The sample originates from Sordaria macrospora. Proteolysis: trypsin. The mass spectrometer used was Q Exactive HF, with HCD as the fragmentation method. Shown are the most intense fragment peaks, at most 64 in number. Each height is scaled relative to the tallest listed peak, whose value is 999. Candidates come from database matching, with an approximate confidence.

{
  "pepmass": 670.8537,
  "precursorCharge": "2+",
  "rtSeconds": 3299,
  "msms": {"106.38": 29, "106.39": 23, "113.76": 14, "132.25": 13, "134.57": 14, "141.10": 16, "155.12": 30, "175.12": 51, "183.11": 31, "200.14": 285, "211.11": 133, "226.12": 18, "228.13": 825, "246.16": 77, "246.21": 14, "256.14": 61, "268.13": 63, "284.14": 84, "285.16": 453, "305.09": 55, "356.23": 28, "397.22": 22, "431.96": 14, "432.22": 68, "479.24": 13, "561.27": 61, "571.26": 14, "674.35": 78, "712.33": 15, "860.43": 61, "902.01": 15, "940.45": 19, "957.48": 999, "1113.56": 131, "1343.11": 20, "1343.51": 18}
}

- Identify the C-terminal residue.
  R (arginine).

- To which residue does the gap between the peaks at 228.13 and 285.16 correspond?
  Peak-to-peak difference 57.03; matches glycine (G), residue mass 57.02.

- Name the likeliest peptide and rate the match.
    NLGVPWLEGEAR (confidence 0.99)

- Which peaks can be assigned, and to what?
  175.12: y1
200.14: a2
211.11: b2-17
228.13: b2
246.16: y2
256.14: int. PW-28
268.13: b3-17
284.14: int. PW
285.16: b3
397.22: int. PWL
432.22: y4
479.24: y8^2+
561.27: y5
674.35: y6
712.33: int. PWLEGE
860.43: y7
940.45: y8-17
957.48: y8

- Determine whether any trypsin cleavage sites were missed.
  Zero missed sites.

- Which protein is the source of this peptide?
  N-acetyltransferase domain-containing protein (SMACR_08145, A0A8S8ZEU4), residues 99 to 110.

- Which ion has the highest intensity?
  m/z: 957.48 | Ion: y8 | Description: the last 8 residues (PWLEGEAR), charge 1+